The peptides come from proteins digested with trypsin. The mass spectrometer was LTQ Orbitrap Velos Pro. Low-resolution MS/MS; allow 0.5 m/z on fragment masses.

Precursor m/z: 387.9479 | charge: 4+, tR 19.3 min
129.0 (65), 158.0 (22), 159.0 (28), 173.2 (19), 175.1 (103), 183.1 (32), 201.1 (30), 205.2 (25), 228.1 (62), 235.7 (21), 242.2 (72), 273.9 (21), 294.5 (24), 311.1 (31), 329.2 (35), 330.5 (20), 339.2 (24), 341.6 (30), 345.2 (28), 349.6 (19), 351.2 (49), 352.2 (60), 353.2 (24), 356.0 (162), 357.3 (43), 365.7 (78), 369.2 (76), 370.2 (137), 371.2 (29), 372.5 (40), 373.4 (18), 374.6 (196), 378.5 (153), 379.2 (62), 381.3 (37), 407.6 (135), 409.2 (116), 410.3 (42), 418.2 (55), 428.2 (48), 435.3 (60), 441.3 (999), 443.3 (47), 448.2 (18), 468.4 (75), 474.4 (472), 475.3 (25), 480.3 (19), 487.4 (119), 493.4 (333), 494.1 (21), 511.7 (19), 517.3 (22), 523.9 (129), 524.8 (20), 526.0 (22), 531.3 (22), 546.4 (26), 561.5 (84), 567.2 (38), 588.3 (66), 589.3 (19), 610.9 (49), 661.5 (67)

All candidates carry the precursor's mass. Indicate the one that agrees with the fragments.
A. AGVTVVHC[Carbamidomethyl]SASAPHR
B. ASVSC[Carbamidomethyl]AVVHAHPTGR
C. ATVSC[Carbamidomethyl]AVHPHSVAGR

A fits best.

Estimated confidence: 0.99
Annotated peaks: 441.3 = y12(3+); 474.4 = y13(3+); 493.4 = y14(3+); 374.6 = y10(3+); 407.6 = y11(3+); 487.4 = y14-H2O(3+); 409.2 = y3; 175.1 = y1; 561.5 = y10(2+); 129.0 = b2; 228.1 = b3; 428.2 = b5; 567.2 = y5; 329.2 = b4